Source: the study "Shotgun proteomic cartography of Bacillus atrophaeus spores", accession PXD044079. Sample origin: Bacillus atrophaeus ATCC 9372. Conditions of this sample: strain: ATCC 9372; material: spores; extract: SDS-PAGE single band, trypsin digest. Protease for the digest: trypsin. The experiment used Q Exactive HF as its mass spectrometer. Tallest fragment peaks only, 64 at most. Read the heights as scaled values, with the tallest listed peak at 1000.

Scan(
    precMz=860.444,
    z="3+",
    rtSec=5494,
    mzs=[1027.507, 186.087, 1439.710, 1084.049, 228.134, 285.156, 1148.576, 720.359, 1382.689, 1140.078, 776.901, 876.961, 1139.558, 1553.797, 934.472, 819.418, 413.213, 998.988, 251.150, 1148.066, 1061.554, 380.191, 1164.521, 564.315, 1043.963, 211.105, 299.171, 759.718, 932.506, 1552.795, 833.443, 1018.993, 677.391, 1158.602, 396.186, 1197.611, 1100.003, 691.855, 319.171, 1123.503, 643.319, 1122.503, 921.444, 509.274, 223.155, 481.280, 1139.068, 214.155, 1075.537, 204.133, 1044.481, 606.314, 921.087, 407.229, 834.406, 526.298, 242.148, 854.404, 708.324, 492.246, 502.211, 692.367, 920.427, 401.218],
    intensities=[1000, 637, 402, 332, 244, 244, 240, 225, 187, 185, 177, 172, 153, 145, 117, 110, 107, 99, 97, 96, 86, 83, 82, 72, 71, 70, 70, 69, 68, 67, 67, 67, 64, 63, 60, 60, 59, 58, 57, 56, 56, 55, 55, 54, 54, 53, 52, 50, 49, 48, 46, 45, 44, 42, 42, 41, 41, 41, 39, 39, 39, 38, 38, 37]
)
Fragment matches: 319.171 = y3 +GSR, 606.314 = y6 +SSI, 720.359 = y7 +N, 819.418 = y8 +V, 932.506 = y9 +I, 1061.554 = y10 +E, 1148.576 = y11 +S, 643.319 = y12²⁺ +H, 1382.689 = y13 +P, 691.855 = y13²⁺, 1439.710 = y14 +G, 1552.795 = y15 +I, 776.901 = y15²⁺, 833.443 = y16²⁺ +I, 876.961 = y17²⁺ +S, 934.472 = y18²⁺ +D, 998.988 = y19²⁺ +E, 1084.049 = y21²⁺ +IG, 1148.066 = y22²⁺ +Q, 186.087 = b2 +GQ, 285.156 = b3 +V, 413.213 = b4 +Q, 526.298 = b5 +I, 1027.507 = b10, 1197.611 = b12 +IG, 401.218 = y8-H2O²⁺, 1018.993 = y20-NH3²⁺, 1075.537 = y21-NH3²⁺, 1139.068 = y22-H2O²⁺, 1139.558 = y22-NH3²⁺, 396.186 = b4-NH3, 509.274 = b5-NH3, 214.155 = int(QI-CO), 228.134 = int(QV), 242.148 = int(QI), 299.171 = int(QIG)
Best match: GQVQIGEDSIIGPHSEIVNSSIGSR (prob. 99%)
PTMs: none; Chemical formula: C108H179N33O40; Calculated mass: 2578.2987 Da; Bond coverage: 19 of 24; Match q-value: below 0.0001; Protein: Bifunctional protein GlmU (glmU, A0ABM5M3B8); Position in protein: 283-307; Taxon: Bacillus atrophaeus; Stretches of unproven order: G1-Q2, S20-I22, G23-R25